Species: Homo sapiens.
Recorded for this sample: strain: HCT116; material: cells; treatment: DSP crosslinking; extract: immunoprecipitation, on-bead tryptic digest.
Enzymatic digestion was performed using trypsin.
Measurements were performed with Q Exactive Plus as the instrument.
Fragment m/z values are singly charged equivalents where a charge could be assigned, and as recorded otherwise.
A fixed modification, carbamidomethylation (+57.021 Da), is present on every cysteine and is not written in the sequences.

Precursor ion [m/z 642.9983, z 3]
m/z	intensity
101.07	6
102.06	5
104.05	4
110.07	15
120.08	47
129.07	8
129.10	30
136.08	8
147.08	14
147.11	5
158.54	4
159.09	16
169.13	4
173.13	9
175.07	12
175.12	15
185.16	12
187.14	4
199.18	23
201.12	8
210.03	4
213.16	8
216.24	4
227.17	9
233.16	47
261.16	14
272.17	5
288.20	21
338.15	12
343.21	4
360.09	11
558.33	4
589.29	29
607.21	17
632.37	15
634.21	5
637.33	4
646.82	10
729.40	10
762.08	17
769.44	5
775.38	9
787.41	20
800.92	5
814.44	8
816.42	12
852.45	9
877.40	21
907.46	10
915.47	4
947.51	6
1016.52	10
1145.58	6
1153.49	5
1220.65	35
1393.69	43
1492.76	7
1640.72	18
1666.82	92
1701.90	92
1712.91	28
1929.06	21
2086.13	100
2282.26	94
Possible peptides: {"LFSSVTFETVEESKAPR": "99%"}
Mods: none | Elemental formula: C86H135N21O29 | Precursor error: -0.2 ppm | Explained intensity: 28% | Cleavages seen: 11 of 16 | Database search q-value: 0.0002 | Species: Homo sapiens | Observed mass: 1925.973 Da | Stretches of unproven order: E8-V10, S13-K14
Interpreted peaks:
102.06 → immonium E
120.08 → immonium F
175.12 → y1
233.16 → a2
261.16 → b2
272.17 → y2
343.21 → y3
558.33 → y5
646.82 → y11++
816.42 → y7
907.46 → y16++
1145.58 → y10
1393.69 → y12
1492.76 → y13
1666.82 → y15